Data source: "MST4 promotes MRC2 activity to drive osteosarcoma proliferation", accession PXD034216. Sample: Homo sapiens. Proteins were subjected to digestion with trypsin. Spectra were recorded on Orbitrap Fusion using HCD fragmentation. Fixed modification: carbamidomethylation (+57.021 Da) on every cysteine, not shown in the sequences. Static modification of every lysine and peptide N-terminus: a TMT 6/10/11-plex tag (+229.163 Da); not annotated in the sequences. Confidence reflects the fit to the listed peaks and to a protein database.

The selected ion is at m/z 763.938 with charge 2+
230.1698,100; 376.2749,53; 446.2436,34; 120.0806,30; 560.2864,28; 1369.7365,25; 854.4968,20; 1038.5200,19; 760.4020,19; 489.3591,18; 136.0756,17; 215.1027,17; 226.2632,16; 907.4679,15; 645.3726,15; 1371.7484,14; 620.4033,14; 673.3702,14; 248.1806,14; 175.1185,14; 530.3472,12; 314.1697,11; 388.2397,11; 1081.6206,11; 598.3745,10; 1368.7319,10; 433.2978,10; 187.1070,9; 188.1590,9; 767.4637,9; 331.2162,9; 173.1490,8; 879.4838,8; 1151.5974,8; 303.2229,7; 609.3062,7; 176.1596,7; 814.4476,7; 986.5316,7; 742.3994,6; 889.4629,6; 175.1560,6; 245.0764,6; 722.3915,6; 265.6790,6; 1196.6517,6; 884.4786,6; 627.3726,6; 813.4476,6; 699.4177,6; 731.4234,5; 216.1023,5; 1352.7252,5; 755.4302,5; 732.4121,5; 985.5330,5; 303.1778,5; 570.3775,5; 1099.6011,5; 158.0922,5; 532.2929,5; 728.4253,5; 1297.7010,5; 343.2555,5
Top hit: TDNISFMLK - 99%
Matched intensity: 57% | Bond coverage: 8 of 8 | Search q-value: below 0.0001 | Species: Homo sapiens
Peak labels: 230.1698 is whole tag, 376.2749 is y1+, 446.2436 is b2+, 120.0806 is imm. F, 560.2864 is b3+, 854.4968 is y5+, 1038.5200 is b7+, 760.4020 is b5+, 489.3591 is y2+, 907.4679 is b6+, 645.3726 is a4+, 620.4033 is y3+, 673.3702 is b4+, 1081.6206 is y7+, 767.4637 is y4+, 331.2162 is b1+, 1151.5974 is b8+, 303.2229 is a1+, 742.3994 is b5-H2O+, 889.4629 is b6-H2O+, 1196.6517 is y8+, 755.4302 is precursor-NH3++, 732.4121 is a5+, 532.2929 is a3+